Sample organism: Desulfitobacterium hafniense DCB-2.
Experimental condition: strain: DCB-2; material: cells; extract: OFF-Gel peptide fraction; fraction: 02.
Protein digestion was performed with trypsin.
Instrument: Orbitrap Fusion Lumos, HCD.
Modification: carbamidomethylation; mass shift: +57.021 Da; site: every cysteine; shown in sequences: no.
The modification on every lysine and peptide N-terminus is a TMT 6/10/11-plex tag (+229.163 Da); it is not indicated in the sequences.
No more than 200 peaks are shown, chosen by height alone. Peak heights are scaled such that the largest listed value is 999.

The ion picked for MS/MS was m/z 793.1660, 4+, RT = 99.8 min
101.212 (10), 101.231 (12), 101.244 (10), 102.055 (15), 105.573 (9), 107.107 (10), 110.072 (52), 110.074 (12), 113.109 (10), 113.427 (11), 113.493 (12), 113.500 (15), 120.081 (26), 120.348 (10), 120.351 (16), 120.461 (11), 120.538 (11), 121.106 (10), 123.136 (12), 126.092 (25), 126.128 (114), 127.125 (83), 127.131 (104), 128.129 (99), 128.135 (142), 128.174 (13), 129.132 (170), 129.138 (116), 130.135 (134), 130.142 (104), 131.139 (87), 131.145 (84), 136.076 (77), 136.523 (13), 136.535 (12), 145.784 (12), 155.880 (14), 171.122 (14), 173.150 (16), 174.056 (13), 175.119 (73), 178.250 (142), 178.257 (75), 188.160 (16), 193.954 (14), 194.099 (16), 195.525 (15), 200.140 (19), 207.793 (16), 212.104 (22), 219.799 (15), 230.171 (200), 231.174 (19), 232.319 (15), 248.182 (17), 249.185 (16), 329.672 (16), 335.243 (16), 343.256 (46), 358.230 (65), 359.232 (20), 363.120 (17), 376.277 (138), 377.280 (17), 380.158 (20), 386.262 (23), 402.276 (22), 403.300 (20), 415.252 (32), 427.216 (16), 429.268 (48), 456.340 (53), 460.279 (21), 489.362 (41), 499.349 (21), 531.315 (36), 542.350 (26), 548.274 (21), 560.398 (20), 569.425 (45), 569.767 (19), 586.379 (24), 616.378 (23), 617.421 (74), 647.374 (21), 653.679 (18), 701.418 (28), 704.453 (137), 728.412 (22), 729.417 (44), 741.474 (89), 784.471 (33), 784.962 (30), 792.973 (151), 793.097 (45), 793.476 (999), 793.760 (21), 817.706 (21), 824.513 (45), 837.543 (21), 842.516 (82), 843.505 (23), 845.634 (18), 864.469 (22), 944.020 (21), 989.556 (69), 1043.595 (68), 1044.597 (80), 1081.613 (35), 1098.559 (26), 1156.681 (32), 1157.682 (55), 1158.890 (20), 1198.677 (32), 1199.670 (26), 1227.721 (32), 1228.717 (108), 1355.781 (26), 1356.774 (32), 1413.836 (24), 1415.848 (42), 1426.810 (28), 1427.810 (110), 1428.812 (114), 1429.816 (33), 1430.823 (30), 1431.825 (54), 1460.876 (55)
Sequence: IIIGDTM[+15.9949]YEGGPNGQQTAM[+15.9949]NLSGALK
Assignment confidence: 90%
Other candidates: none found
Modified residues: oxidation on M7 and oxidation on M19; Formula: C130[13C]8H227N33[15N]2O45S2; Mass error: +4.7 ppm; Bond coverage: 11 of 25; Source protein: tRNA uridine 5-carboxymethylaminomethyl modification enzyme MnmG (mnmG, B8G0L2); Position in protein: 164-189; Protein's organism: Desulfitobacterium hafniense; Measured neutral mass: 3168.635 Da; Order not shown by the fragments: G4-D5, Y8-L21
Matched peaks: 102.055 (Imm-E), 126.128 (tag reporter), 127.125 (tag reporter), 127.131 (tag reporter), 128.129 (tag reporter), 128.135 (tag reporter), 129.132 (tag reporter), 129.138 (tag reporter), 130.135 (tag reporter), 130.142 (tag reporter), 131.139 (tag reporter), 131.145 (tag reporter), 136.076 (Imm-Y), 212.104 (internal GGP), 230.171 (tag ion), 231.174 (tag ion iso1), 343.256 (b1), 376.277 (y1), 377.280 (y1 iso1), 456.340 (b2), 489.362 (y2), 560.398 (y3), 569.425 (b3), 617.421 (y4), 704.453 (y5), 741.474 (b5), 824.513 (b6-18), 842.516 (b6), 989.556 (b7)